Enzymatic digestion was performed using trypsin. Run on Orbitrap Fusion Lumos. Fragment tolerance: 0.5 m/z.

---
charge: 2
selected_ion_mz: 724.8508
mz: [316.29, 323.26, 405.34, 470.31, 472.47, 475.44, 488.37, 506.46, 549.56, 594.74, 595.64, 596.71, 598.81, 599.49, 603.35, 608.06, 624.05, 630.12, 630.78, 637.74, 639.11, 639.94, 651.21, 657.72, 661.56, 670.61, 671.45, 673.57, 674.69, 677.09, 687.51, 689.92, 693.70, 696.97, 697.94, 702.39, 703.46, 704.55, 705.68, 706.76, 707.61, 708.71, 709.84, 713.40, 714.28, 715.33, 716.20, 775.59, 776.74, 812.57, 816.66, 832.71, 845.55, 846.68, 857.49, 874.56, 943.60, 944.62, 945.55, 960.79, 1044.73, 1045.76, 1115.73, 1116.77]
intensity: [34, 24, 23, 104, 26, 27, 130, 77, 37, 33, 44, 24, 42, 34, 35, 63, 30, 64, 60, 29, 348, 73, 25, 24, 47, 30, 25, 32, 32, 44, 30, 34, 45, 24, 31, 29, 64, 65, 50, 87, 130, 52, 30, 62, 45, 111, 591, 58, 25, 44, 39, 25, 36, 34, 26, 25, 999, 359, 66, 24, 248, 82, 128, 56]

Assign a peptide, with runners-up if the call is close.
FSVATPANWENGR
Conf.: confident, 99%

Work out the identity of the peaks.
  316.29 b3-H2O
  405.34 b4
  475.44 y4
  488.37 b5-H2O
  506.46 b5
  661.56 y5
  716.20 p-H2O 2+
  775.59 y6
  776.74 y6 iso1
  943.60 y8
  944.62 y8 iso1
  1044.73 y9
  1045.76 y9 iso1
  1115.73 y10
  1116.77 y10 iso1

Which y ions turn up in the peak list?
y4, y5, y6, y8, y9 and y10.

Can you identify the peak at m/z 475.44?
The ion y4 gives the peak at m/z 475.44; it corresponds to the last 4 residues (ENGR), charge 1+.

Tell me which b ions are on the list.
b4 and b5.